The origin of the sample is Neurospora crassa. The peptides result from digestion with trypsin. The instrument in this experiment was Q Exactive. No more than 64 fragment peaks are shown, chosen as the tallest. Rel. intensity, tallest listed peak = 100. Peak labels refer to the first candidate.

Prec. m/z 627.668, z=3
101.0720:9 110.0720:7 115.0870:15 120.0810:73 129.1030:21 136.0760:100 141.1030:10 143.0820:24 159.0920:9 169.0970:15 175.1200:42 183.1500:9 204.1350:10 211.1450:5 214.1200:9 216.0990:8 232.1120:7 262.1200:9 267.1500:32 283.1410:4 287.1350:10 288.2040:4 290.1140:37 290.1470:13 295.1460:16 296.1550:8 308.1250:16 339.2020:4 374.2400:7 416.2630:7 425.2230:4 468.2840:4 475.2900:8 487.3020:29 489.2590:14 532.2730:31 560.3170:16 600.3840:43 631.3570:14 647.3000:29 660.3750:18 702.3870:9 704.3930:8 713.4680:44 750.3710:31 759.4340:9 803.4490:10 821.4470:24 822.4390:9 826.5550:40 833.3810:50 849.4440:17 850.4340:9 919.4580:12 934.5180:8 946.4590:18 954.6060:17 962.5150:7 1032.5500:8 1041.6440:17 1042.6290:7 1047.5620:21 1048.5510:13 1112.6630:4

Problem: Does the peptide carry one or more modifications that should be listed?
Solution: Yes. Modification(s): carbamidomethylation on C9.

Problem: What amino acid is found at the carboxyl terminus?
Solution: K, that is, lysine.

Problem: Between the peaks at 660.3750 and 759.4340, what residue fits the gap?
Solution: Gap of 99.0590 observed, consistent with residue mass 99.0684 for valine (V).

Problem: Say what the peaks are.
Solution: imm Q at 101.0720; imm F at 120.0810; y1-18 at 129.1030; y2 at 204.1350; y4 at 374.2400; b7(2+) at 425.2230; y5 at 475.2900; b4 at 489.2590; y7 at 660.3750; b6 at 750.3710; y8 at 759.4340; a7 at 821.4470; b7 at 849.4440; y9 at 919.4580; b8 at 962.5150; y10 at 1032.5500

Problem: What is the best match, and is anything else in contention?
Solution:
1) RGFQFNVIC[Carbamidomethyl]VGQTGLGK | 99%